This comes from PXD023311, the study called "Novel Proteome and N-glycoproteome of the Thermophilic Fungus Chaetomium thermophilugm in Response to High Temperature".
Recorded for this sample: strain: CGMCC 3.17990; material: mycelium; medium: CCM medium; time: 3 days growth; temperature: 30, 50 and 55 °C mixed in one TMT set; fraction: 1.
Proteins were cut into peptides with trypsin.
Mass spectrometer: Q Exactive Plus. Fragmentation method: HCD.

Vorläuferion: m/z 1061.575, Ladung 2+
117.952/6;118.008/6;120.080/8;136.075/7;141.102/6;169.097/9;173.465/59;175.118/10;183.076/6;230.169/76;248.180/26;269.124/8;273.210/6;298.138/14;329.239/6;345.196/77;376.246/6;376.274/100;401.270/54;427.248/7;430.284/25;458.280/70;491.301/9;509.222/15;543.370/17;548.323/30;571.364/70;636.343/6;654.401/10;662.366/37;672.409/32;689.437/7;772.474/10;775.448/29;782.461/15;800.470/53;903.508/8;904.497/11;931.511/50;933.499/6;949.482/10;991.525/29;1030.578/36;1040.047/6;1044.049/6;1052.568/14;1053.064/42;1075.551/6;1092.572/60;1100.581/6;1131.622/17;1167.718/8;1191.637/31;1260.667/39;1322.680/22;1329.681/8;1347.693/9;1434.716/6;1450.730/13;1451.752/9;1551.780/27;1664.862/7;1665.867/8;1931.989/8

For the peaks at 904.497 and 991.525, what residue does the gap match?
The peaks are 87.028 apart, matching serine (S) with residue mass 87.032.

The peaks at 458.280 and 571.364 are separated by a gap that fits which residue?
With a residue mass of 113.084, leucine or isoleucine (L/I) matches the gap of 113.084.

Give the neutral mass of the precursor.
2121.135 Da = 2 × (m/z − 1.00728).

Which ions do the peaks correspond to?
  376.274 y(1)
  345.196 b(1)
  230.169 intact tag
  571.364 b(3)
  458.280 b(2)
  1092.572 y(8)
  800.470 b(5)
  931.511 b(6)
  1053.064 parent-NH3++
  662.366 y(4)
  1030.578 b(7)
  672.409 b(4)
  1191.637 y(9)
  548.323 y(3)
  991.525 y(7)
  775.448 y(5)
  1551.780 y(12)
  430.284 a(2)
  1322.680 y(10)
  543.370 a(3)
  1131.622 b(8)
  782.461 b(5)-H2O
  1052.568 parent-H2O++
  1450.730 y(11)
  904.497 y(6)
  772.474 a(5)
  654.401 b(4)-H2O
  491.301 y(2)
  1347.693 b(10)
  1329.681 b(10)-H2O
  1665.867 y(13) 13C
  1664.862 y(13)
  1075.551 y(8)-NH3

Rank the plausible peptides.
[+229.1629]-DIITQMVTSEINGDK[+229.1629] (firm)

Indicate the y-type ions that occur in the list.
y1, y2, y3, y4, y5, y6, y7, y8, y9, y10, y11, y12 and y13.